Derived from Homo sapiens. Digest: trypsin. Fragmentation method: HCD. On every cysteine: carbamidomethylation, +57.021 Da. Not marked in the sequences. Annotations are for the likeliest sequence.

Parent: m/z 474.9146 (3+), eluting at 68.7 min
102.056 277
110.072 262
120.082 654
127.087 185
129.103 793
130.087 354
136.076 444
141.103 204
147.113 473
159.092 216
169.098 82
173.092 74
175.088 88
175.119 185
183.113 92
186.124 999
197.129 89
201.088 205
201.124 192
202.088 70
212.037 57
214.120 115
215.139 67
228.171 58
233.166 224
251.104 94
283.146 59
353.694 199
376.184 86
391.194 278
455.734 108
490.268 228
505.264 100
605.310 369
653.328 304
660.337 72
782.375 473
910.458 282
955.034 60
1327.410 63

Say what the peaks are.
mz,ion
186.124,a2
782.375,y6
136.076,immonium Y
605.310,y10^2
653.328,y5
910.458,y7
391.194,y3
102.056,immonium E
490.268,y4
201.088,internal AE
175.119,y1
214.120,b2
455.734,y7^2
505.264,y8^2
173.092,internal AE-CO
228.171,internal VK

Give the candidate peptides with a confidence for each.
NVAEVKEYVSER, confident

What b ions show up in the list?
b2.

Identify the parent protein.
Cytochrome P450 2E1 (CYP2E1, P05181), residues 238 to 249.

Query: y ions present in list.
y1, y3, y4, y5, y6, y7, y8 and y10.